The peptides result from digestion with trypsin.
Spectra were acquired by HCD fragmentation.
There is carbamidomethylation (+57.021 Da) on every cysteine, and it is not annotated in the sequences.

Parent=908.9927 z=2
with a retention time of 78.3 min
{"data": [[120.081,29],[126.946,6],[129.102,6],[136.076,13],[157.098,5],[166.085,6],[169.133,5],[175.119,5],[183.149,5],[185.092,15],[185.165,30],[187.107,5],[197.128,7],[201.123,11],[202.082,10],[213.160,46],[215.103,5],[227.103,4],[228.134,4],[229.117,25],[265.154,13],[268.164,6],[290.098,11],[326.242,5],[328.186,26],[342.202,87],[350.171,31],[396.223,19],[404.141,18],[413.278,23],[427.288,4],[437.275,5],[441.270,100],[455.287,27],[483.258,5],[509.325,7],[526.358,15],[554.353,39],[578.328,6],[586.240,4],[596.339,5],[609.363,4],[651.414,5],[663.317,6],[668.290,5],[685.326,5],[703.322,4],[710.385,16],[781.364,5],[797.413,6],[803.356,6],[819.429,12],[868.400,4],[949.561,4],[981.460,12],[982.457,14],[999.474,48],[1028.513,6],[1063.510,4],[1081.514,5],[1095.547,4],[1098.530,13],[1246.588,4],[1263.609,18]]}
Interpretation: IVEVLPVAQSLNSSDVF
Probability correct: 99%
Modified residues: none | Formula: C82H133N19O27 | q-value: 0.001 | Observed mass: 1815.971 Da | Termini: one end was not made by the enzyme | Order not fixed by the main ion series: I1-V2, V7-Q9, N12-D15
Fragment matches:
* 120.08 = imm F
* 166.09 = y1
* 169.13 = int PV-CO
* 185.17 = a2
* 187.11 = int DV-CO
* 197.13 = int PV
* 201.12 = int SL
* 202.08 = int NS
* 213.16 = b2
* 215.10 = int DV
* 228.13 = int LN
* 229.12 = int VE
* 265.15 = y2
* 268.16 = int PVA
* 290.10 = int SSD
* 328.19 = int VEV
* 342.20 = b3
* 396.22 = int PVAQ
* 404.14 = int NSSD
* 441.27 = b4
* 483.26 = int PVAQS
* 526.36 = a5
* 554.35 = b5
* 596.34 = int PVAQSL
* 651.41 = b6
* 668.29 = y6
* 781.36 = y7
* 868.40 = y8
* 949.56 = b9
* 1246.59 = y12-NH3
* 1263.61 = y12